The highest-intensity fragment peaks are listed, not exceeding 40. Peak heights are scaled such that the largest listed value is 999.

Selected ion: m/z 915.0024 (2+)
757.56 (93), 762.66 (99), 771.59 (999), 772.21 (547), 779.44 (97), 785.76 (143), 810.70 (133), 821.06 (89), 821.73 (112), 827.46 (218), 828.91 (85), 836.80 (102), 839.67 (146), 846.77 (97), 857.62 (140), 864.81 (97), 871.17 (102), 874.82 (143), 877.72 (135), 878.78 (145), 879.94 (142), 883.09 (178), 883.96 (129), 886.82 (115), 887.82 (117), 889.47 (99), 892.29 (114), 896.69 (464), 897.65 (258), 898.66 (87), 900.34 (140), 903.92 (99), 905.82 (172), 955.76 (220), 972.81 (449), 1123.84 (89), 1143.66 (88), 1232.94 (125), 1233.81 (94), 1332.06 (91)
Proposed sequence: STVPIVM(+15.99)IGPGTGLAPFR - good
Modified residues: oxidation on M7
Monoisotopic mass: 1827.9917 Da
Mass error: -0.8 ppm
Share of listed intensity explained: 43%
Backbone bonds with an ion: 4 of 17
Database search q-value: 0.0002
Observed mass: 1827.990 Da
Marked peaks:
  771.59 y15²⁺
  839.67 b8-H2O
  857.62 b8
  896.69 b9-H2O
  897.65 b9-H2O+i
  955.76 y10-NH3
  972.81 y10
  1232.94 y12
  1233.81 y12+i
  1332.06 y13

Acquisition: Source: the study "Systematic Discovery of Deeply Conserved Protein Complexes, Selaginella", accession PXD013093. Biological source: Selaginella moellendorffii. Sample details: run type: fraction series; material: green tissue; extract: native protein extract, size exclusion chromatography; fraction: SEC fraction 03. Cleavage enzyme: trypsin. Note that the instrument was Orbitrap Fusion Lumos. Fragment masses are of low resolution, good to about 0.5 m/z.